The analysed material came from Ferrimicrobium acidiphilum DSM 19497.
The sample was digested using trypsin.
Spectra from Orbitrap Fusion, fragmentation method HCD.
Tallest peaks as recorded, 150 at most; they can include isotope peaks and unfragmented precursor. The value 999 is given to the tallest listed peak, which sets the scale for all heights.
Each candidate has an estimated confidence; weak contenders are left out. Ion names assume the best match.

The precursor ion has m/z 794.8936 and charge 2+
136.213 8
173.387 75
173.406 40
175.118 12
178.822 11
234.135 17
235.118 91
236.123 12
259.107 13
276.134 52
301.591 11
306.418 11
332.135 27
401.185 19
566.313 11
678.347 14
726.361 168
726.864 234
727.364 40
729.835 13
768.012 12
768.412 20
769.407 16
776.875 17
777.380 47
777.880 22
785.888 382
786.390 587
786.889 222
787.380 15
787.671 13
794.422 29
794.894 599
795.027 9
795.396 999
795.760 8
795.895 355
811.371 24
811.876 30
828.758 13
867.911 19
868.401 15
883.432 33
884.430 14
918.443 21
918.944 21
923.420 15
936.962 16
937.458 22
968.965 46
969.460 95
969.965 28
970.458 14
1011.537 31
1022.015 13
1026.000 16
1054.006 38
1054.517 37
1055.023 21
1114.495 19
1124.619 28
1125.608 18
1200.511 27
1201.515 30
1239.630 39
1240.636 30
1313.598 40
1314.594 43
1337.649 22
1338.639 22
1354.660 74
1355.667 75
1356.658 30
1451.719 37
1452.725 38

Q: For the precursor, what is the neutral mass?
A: With 1.00728 as the proton mass, (m/z − 1.00728) × 2 = 1587.773 Da.

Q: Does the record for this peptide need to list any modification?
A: No, none to report.

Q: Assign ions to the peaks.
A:
y1: 175.12
y6: 768.41
y7: 883.43
y8: 1011.54
y9: 1124.62
y10: 1239.63
y11: 1354.66
y12: 1451.72
y12++: 726.36
b2: 235.12
y11-NH3: 1337.65
b3-H2O: 332.14
precursor-H2O++: 785.89
precursor-NH3++: 786.39
precursor++: 794.89
b2 M+1: 236.12
y12++ M+1: 726.86
y12++ M+2: 727.36
precursor-NH3++ M+1: 786.89
precursor++ M+1: 795.40
precursor++ M+2: 795.90
y7 M+1: 884.43
y10 M+1: 1240.64
y11 M+1: 1355.67
y12 M+1: 1452.73

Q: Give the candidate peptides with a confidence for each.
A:
1. HPDDLKDVVYTMR (99%)

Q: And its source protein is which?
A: Coproheme decarboxylase (FEAC_07300, A0A0D8FWF2), residues 204 to 216.